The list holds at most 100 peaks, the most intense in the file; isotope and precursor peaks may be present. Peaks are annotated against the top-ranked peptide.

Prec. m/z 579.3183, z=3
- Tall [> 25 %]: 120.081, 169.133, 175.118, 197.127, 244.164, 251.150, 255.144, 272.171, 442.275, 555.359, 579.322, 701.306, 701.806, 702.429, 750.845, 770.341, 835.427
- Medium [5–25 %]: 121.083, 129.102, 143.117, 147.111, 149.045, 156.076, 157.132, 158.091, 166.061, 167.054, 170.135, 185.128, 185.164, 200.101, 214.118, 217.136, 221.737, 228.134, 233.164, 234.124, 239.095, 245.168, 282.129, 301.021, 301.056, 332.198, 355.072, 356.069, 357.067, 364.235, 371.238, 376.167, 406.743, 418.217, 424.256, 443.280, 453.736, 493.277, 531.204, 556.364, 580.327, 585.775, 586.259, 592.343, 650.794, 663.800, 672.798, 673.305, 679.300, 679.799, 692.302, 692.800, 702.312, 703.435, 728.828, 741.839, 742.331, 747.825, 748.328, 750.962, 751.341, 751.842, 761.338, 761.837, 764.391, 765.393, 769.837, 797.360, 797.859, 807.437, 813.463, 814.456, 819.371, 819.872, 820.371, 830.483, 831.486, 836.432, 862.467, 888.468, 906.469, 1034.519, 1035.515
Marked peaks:
175.12 y_1 +R
272.17 y_2 +P
371.24 y_3 +V
442.28 y_4 +A
555.36 y_5 +I
702.43 y_6 +F
830.48 y_7 +Q
251.15 b_2 +LH
364.24 b_3 +L
493.28 b_4 +E
592.34 b_5 +V
764.39 b_7 +GD
835.43 b_8 +A
418.22 b_8++
906.47 b_9 +A
453.74 b_9++
1034.52 b_10 +Q
158.09 y_1-NH3
255.14 y_2-NH3
813.46 y_7-NH3
807.44 a_8
579.32 parent+++
157.13 int IA-CO
169.13 int VP-CO
185.13 int IA
197.13 int VP
200.10 int AQ
332.20 int FIA
120.08 imm(F)
121.08 imm(F) iso1
170.14 int VP-CO iso1
443.28 y_4 iso1
556.36 y_5 iso1
703.44 y_6 iso1
765.39 b_7 iso1
831.49 y_7 iso1
836.43 b_8 iso1
1035.52 b_10 iso1
Best candidate: LHLEVGDAAQFIAVPR
Confidence: 0.99
Mods: none; Chemical formula: C79H126N22O22; Theoretical neutral mass: 1734.9417 Da; Cleavages seen: 13 of 15; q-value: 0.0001; Precursor neutral mass: 1734.933 Da

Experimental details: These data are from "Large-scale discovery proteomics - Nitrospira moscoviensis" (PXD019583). The biological source of the sample is Nitrospira moscoviensis. Recorded for this sample: run type: fraction series; strain: M-1; genome: NZ_CP011801.1; material: cells; medium: NOB mineral salts medium with nitrite; setting: membrane bioreactor, steady state; extract: soluble protein fraction, high pH reversed-phase fractionated; fraction: high pH fraction 7. Digestion: trypsin. Data acquired on Q Exactive.